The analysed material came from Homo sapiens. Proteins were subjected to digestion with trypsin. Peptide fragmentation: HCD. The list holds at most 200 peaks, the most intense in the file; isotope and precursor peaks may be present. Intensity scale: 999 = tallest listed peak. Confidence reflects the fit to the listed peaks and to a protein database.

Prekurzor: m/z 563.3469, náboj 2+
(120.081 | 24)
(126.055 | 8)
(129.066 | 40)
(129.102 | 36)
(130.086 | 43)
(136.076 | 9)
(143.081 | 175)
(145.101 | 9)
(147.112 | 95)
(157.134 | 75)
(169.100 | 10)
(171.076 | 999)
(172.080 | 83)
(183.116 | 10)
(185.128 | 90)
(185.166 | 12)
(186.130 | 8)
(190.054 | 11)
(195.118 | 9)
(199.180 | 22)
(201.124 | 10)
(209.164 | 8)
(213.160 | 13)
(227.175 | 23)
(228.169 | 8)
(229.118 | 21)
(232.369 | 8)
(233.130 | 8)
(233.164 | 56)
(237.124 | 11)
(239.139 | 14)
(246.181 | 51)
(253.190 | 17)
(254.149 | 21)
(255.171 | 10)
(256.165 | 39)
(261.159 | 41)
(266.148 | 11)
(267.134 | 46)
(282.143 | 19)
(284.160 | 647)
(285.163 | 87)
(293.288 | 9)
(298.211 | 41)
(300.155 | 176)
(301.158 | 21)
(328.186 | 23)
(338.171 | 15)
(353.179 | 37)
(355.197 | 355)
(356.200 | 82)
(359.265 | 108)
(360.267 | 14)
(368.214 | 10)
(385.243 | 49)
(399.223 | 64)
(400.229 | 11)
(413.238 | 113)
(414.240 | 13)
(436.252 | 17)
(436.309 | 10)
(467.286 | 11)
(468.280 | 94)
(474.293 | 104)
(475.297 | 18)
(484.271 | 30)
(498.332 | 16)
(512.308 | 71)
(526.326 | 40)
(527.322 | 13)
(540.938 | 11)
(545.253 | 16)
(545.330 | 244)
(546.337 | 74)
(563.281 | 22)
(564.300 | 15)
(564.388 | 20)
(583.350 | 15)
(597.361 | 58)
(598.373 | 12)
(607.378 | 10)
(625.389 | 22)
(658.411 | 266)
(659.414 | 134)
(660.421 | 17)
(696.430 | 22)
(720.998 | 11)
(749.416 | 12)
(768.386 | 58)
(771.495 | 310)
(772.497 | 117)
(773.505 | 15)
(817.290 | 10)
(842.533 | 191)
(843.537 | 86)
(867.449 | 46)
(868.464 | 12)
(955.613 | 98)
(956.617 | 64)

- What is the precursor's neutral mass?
  1124.679 Da, i.e. (m/z − 1.00728) × 2.

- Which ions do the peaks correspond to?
  y(1) = 147.112, y(2) = 246.181, y(3) = 359.265, y(4) = 474.293, y(5) = 545.330, y(6) = 658.411, y(7) = 771.495, y(8) = 842.533, y(9) = 955.613, b(1) = 171.076, b(2) = 284.160, b(3) = 355.197, b(4) = 468.280, y(1)-18 = 129.102, y(1)-17 = 130.086, y(2)-18 = 228.169, y(5)-18 = 527.322, b(2)-18 = 266.148, b(2)-17 = 267.134, b(3)-17 = 338.171, b(7)-18 = 749.416, a(1) = 143.081, a(2) = 256.165, int. LA-28 = 157.134, int. LA = 185.128, int. LV-28 = 185.166, int. IL-28 = 199.180, int. DL-28 = 201.124, int. LV = 213.160, int. IL = 227.175, int. DL = 229.118, int. LAI = 298.211, int. LAD = 300.155, int. DLV = 328.186, int. ADLV = 399.223, int. ILAD = 413.238, b(1) isotope = 172.080, int. LA isotope = 186.130, b(2) isotope = 285.163, int. LAD isotope = 301.158, b(3) isotope = 356.200, y(3) isotope = 360.267, int. ADLV isotope = 400.229, int. ILAD isotope = 414.240, y(4) isotope = 475.297, y(5) isotope = 546.337, y(6) isotope = 659.414, y(6) 2nd isotope = 660.421, y(7) isotope = 772.497, y(7) 2nd isotope = 773.505, y(8) isotope = 843.537, y(9) isotope = 956.617

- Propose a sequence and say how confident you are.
  (ac)-QLAILADLVK
Posterior probability: 0.99

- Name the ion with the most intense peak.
  m/z 171.076 = b(1); the first residue (Q), charge 1+.

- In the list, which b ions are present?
  b1, b2, b3 and b4.